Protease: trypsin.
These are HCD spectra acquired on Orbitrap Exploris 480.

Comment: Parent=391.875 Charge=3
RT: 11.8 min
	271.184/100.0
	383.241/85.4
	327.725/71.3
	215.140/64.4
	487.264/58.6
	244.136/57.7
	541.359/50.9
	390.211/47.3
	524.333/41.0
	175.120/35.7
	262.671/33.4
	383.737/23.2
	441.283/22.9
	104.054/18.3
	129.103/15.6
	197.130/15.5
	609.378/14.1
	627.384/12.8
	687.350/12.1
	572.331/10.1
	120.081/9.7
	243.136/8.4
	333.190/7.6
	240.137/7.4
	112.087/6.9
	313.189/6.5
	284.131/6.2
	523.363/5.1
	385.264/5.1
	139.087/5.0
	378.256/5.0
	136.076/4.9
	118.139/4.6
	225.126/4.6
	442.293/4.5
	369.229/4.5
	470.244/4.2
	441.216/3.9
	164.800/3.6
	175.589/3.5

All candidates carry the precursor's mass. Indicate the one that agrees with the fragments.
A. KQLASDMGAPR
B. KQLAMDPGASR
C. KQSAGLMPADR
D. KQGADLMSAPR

B

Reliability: very high, 99%
Assignments: 104.054 [imm(M)] | 112.087 [imm(R-NH3)] | 175.120 [y1] | 240.137 [b2-NH3] | 244.136 [y5++] | 313.189 [int. QLA] | 333.190 [y3] | 390.211 [y4] | 441.283 [b4] | 487.264 [y5] | 572.331 [b5] | 687.350 [b6]